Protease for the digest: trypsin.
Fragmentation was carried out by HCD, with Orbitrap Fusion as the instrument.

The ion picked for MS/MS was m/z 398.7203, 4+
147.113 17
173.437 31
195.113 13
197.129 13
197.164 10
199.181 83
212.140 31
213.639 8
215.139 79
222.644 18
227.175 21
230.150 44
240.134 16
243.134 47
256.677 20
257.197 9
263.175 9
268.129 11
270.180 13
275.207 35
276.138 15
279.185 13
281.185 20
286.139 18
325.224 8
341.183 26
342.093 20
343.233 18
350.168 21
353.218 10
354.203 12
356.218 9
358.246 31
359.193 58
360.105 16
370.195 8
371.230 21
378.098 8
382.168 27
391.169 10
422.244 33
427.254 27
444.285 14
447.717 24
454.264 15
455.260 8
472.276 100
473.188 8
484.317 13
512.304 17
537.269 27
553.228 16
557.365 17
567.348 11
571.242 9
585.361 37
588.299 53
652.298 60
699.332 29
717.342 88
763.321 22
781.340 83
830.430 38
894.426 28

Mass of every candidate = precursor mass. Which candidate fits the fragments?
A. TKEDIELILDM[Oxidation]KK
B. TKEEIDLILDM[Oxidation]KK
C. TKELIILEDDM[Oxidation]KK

Answer: C (TKELIILEDDM[Oxidation]KK). How many b and y ions does each candidate match? 6 for A, 6 for B and 13 for C.

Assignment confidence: 99%
Fragment assignments:
y1 147.113
y2 275.207
y3 422.244
y4 537.269
y5 652.298
y6 781.340
y6^2+ 391.169
y7 894.426
y7^2+ 447.717
b2 230.150
b3 359.193
b4 472.276
b5 585.361
y2-18 257.197
y3-64 358.246
y5-64 588.299
y6-64 717.342
y6-18^2+ 382.168
y7-64 830.430
b2-18 212.140
b3-18 341.183
b4-18 454.264
b5-18 567.348
a4 444.285
a5 557.365
int. LI-28 199.181
int. EL-28 215.139
int. LI 227.175
int. EL 243.134
int. M[Oxidation]K 276.138
int. EDD-18 342.093
int. KEL-18 353.218
int. ELI 356.218
int. EDD 360.105
int. KEL 371.230
int. DDM[Oxidation] 378.098
int. LEDD 473.188
int. KELI 484.317